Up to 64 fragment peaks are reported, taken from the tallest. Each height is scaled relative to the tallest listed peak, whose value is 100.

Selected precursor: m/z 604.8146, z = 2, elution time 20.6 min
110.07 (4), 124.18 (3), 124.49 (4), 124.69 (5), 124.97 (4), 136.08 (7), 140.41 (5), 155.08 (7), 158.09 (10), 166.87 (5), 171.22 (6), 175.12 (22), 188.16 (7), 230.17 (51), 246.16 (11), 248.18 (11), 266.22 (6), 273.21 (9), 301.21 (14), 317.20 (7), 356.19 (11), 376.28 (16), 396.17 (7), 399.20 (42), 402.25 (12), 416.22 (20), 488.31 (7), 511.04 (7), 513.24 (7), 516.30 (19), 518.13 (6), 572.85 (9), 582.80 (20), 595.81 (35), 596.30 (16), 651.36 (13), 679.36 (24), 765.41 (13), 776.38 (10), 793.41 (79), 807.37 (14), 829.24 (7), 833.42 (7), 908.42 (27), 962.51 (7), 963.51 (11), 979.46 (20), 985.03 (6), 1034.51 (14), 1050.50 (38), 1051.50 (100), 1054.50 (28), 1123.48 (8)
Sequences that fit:
1. [TMT6plex]-ATNYNPGSR 99%
Modified residues: a TMT 6/10/11-plex tag on the N-terminus
Precursor error: -0.2 ppm
Share of listed intensity explained: 55%
Bond coverage: 6 of 8
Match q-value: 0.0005
Neutral mass: 1207.615 Da
Stretches of unproven order: P6-S8
Matched peaks:
  136.08 imm Y
  155.08 int(PG)
  158.09 y1-NH3
  175.12 y1
  230.17 intact tag
  273.21 a1
  301.21 b1
  399.20 y4-NH3
  402.25 b2
  416.22 y4
  488.31 a3
  513.24 y5-NH3
  516.30 b3
  595.81 prec-H2O^2+
  596.30 prec-NH3^2+
  651.36 a4
  679.36 b4
  765.41 a5
  776.38 b5-NH3
  793.41 b5
  807.37 y7
  908.42 y8
  1034.51 b8

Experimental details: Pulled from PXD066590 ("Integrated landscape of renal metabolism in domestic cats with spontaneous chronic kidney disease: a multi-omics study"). The sample was prepared from Felis catus. Sample details: material: kidney cortex. Proteolysis: trypsin. The instrument in this experiment was Orbitrap Fusion Lumos.